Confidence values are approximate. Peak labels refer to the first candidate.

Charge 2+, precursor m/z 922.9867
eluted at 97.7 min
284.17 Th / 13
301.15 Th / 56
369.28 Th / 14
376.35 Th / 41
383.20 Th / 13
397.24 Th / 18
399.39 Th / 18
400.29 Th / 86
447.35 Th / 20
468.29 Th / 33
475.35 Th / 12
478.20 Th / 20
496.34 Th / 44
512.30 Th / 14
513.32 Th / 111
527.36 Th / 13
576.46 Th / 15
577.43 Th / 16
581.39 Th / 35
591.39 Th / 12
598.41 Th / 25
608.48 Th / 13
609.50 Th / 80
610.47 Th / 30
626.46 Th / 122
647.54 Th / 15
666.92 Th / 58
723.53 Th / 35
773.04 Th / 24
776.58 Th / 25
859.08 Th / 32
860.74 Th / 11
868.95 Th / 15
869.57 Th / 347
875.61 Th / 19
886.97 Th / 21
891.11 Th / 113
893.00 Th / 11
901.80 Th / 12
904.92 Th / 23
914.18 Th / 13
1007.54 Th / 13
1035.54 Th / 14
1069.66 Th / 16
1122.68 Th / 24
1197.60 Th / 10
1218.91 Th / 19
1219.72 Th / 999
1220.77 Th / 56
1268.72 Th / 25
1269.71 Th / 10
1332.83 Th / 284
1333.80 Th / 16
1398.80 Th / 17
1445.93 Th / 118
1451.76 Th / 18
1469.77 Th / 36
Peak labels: 301.15 (b3+), 376.35 (y1+), 400.29 (b4+), 496.34 (b5-NH3+), 513.32 (b5+), 576.46 (y3+), 598.41 (a6+), 609.50 (b6-NH3+), 626.46 (b6+), 647.54 (y4+), 666.92 (y10++), 723.53 (b7+), 773.04 (y12++), 776.58 (y5+), 875.61 (y6+), 1069.66 (b10+), 1122.68 (y8+), 1219.72 (y9+), 1220.77 (y9+ 13C), 1332.83 (y10+), 1333.80 (y10+ 13C), 1398.80 (b13+), 1445.93 (y11+), 1469.77 (b14+)
Top hit: NDAVILPSC(cam)VEAEAK(tmt)
Estimated confidence: firm, 99%
PTMs: carbamidomethylation on C9 and a TMT 6/10/11-plex tag on K15; Monoisotopic mass: 1843.9553 Da; Cleavages seen: 11 of 14; Precursor neutral mass: 1843.959 Da; Stretches of unproven order: N1-A3, S8-C9

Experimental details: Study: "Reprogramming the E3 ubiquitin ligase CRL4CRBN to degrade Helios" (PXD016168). The origin of the sample is Homo sapiens. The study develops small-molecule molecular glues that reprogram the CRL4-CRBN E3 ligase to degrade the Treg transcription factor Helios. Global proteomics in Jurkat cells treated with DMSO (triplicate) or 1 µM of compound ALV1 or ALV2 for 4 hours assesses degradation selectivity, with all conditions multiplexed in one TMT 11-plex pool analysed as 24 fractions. Urea lysis, reduction/alkylation, methanol/chloroform precipitation, LysC/trypsin digestion, TMT 11-plex labelling, high-pH reversed-phase fractionation into 24 pooled fractions; nanoLC 190 min gradient on Orbitrap Fusion Lumos. The sample: run type: fraction series; strain: Jurkat; material: cells; health: T-cell acute lymphoblastic leukemia cell line; time: 4 hours; tmt channels: vehicle (DMSO) x3, ALV1 1 µM, ALV2 1 µM; fraction: 18. Digestion protease: trypsin. MS instrument: Orbitrap Fusion Lumos | fragmentation: CID. The fragment scans are low resolution (about ±0.5 m/z).